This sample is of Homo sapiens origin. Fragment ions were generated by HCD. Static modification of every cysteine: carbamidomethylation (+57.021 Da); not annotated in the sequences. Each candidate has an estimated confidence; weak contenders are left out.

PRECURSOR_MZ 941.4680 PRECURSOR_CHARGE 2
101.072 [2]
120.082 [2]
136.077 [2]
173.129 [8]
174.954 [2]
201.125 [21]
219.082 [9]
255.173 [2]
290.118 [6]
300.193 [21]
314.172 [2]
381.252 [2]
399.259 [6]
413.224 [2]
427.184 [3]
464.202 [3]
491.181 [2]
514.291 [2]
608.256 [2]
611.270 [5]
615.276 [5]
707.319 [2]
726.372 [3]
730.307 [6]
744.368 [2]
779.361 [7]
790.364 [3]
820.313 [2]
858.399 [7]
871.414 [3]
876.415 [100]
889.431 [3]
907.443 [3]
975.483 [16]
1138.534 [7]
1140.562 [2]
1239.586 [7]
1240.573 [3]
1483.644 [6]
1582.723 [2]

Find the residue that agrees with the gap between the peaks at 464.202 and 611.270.
A residue mass of 147.068, that of phenylalanine (F), matches the observed gap of 147.068.

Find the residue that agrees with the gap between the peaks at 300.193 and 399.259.
A residue mass of 99.068, that of valine (V), matches the observed gap of 99.066.

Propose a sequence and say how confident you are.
{"SLVVDETYVPPAFSDDK": 0.99}

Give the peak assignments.
120.08 (Imm-F), 136.08 (Imm-Y), 173.13 (a2+), 201.13 (b2+), 300.19 (b3+), 314.17 (internal-VVD), 381.25 (b4-H2O+), 399.26 (b4+), 413.22 (internal-PPAF), 464.20 (y4+), 514.29 (b5+), 611.27 (y5+), 615.28 (internal-PPAFSD), 726.37 (b7-H2O+), 744.37 (b7+), 779.36 (y7+), 858.40 (y8-H2O+), 876.42 (y8+), 889.43 (b8-H2O+), 907.44 (b8+), 975.48 (y9+), 1138.53 (y10+), 1239.59 (y11+), 1483.64 (y13+), 1582.72 (y14+)